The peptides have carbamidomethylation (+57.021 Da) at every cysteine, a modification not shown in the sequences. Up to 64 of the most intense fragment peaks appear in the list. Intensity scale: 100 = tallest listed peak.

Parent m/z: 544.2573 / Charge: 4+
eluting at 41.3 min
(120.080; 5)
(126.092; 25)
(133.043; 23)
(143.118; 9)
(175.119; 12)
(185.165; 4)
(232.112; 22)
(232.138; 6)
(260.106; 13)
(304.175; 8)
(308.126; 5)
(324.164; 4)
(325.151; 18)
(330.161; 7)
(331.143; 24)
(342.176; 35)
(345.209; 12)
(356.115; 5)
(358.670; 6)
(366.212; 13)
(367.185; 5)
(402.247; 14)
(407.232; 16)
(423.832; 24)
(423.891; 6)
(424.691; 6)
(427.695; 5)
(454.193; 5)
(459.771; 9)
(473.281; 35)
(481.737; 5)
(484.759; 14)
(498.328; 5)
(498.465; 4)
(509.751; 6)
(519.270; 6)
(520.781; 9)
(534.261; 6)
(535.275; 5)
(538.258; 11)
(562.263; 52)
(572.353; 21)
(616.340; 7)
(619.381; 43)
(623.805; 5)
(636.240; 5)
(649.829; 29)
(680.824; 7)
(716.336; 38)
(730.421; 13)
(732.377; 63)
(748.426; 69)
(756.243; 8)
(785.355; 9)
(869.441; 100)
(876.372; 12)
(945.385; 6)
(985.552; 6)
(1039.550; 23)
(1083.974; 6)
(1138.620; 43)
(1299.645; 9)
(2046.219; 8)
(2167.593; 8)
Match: FREEPGCCVAVHCVAGLGR
Conf.: secure
PTMs: only the fixed ones
Calculated mass: 2172.9979 Da
Precursor error: +1.0 ppm
Explained intensity: 56%
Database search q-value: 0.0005
Protein: Protein tyrosine phosphatase type IVA 2 (PTP4A2, Q12974)
Stretches of unproven order: F1-R2, G16-L17
Ion assignments: 120.080 = imm(F), 133.043 = imm(C(cam)), 175.119 = y1+, 232.112 = CV-CO internal, 232.138 = y2+, 260.106 = CV internal, 304.175 = b2+, 330.161 = b5++, 331.143 = CVA internal, 358.670 = b6++, 402.247 = y4+, 473.281 = y5+, 484.759 = y9++, 538.258 = y15+++, 562.263 = b4+, 572.353 = y6+, 649.829 = y12++, 716.336 = b6+, 732.377 = y7+, 869.441 = y8+, 876.372 = b7+, 1039.550 = y10+, 1138.620 = y11+

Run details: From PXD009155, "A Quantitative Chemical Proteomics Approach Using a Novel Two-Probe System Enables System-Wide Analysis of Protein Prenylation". Organisms in this study: Homo sapiens and Mus musculus. enzyme=trypsin. Run on Q Exactive.